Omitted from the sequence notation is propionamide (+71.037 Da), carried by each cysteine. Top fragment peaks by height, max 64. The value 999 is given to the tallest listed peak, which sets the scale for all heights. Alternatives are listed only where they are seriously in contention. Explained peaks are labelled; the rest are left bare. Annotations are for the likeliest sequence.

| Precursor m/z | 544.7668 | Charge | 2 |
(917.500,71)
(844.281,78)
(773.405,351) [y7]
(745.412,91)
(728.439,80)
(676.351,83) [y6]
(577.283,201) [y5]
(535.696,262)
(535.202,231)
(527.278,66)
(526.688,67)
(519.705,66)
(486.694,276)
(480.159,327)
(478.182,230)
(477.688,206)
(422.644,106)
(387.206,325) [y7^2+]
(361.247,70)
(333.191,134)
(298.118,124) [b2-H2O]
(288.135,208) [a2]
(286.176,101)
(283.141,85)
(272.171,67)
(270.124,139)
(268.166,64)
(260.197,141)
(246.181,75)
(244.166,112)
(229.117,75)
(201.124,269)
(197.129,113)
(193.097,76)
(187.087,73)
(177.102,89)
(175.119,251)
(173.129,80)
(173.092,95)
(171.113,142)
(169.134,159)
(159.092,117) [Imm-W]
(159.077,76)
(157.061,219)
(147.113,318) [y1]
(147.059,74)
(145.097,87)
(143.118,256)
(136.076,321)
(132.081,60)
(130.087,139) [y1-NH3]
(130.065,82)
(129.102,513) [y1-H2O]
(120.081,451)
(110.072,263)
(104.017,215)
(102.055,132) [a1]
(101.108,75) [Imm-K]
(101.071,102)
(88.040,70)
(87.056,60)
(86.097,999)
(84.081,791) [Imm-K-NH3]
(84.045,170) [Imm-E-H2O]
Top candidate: EWPVTEAEK (confidence 0.99)
Mods: none
Calculated mass: 1087.5186 Da
Mass error: +0.4 ppm
Share of listed intensity explained: 31%
Cleavages seen: 4 of 8
Species: Homo sapiens
Precursor neutral mass: 1087.519 Da
Residues whose order the peaks leave open: E1-W2, T5-E8

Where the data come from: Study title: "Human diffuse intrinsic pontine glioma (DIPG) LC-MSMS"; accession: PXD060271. Derived from Homo sapiens. Digestion: trypsin. The spectra come from Q Exactive HF, and fragmentation was by HCD.